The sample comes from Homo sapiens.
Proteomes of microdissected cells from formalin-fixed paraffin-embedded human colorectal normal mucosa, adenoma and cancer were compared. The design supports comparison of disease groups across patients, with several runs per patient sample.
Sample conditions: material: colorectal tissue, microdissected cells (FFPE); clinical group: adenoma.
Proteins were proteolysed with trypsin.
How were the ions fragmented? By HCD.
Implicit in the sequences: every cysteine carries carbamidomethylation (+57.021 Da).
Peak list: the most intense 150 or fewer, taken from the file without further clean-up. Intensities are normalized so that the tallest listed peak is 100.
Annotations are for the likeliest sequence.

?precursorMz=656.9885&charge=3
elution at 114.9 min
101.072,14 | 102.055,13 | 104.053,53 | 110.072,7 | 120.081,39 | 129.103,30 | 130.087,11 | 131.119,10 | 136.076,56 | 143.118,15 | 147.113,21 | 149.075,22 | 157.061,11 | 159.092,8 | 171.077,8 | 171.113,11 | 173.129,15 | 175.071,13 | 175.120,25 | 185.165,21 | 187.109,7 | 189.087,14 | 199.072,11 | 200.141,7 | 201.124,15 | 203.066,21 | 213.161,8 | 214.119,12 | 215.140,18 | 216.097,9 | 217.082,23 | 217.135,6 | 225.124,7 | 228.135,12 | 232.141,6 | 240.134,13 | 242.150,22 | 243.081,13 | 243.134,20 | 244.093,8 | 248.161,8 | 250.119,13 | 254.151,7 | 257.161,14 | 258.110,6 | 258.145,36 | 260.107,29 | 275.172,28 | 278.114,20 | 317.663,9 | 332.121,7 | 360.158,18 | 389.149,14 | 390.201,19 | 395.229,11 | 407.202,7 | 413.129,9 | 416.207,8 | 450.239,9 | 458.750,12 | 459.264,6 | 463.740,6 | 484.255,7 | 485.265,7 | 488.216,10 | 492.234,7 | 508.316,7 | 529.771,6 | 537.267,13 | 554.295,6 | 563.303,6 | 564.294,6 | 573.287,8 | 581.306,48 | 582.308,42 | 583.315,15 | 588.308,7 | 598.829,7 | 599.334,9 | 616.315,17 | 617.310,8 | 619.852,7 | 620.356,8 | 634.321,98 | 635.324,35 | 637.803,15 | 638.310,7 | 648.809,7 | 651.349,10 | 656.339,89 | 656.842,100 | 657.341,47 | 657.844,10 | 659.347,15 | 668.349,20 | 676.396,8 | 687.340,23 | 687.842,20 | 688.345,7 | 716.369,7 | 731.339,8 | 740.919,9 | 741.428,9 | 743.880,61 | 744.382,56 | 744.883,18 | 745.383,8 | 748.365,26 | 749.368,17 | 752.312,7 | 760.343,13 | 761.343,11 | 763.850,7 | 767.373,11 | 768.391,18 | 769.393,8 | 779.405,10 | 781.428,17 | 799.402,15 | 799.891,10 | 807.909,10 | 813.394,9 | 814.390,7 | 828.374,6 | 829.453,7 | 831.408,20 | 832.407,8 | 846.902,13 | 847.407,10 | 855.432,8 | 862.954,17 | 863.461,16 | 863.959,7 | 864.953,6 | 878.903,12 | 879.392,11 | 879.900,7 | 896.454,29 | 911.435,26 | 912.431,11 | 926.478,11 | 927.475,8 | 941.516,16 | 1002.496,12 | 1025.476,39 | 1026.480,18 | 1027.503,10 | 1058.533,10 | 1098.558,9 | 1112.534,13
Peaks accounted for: 147.113 [y1] | 275.172 [y2] | 390.201 [y3] | 537.267 [y4] | 634.321 [y5] | 317.663 [y5(2+)] | 748.365 [y6] | 911.435 [y7] | 1025.476 [y8] | 855.432 [y14(2+)] | 260.107 [b2] | 389.149 [b3] | 616.315 [b5] | 831.408 [b7] | 416.207 [b7(2+)] | 1058.533 [b9] | 529.771 [b9(2+)] | 129.103 [y1-H2O] | 130.087 [y1-NH3] | 257.161 [y2-H2O] | 258.145 [y2-NH3] | 731.339 [y6-NH3] | 243.081 [b2-NH3] | 250.119 [b4-H2O(2+)] | 813.394 [b7-H2O] | 407.202 [b7-H2O(2+)] | 926.478 [b8-H2O] | 463.740 [b8-H2O(2+)] | 360.158 [PFD internal] | 488.216 [PFDQ internal] | 101.072 [immonium Q] | 102.055 [immonium E] | 104.053 [immonium M] | 120.081 [immonium F] | 136.076 [immonium Y] | 635.324 [y5 M+1] | 749.368 [y6 M+1] | 814.390 [b7-H2O M+1] | 832.407 [b7 M+1] | 912.431 [y7 M+1] | 927.475 [b8-H2O M+1] | 1026.480 [y8 M+1]
Best match: MQEKVQSINYNPFDQK 99%
PTMs: none
Elemental formula: C86H133N23O28S
Mass error: +1.3 ppm
Explained intensity: 35%
Order not shown by the fragments: M1-Q2, K4-V5, Q6-S7
Probably co-isolated: SDSEDICLFTK [z=2] - 203.066 [b2] | 248.161 [y2] | 395.229 [y3] | 508.316 [y4] | 668.349 [y5] | 781.428 [y6] | 896.454 [y7] | 1112.534 [y9]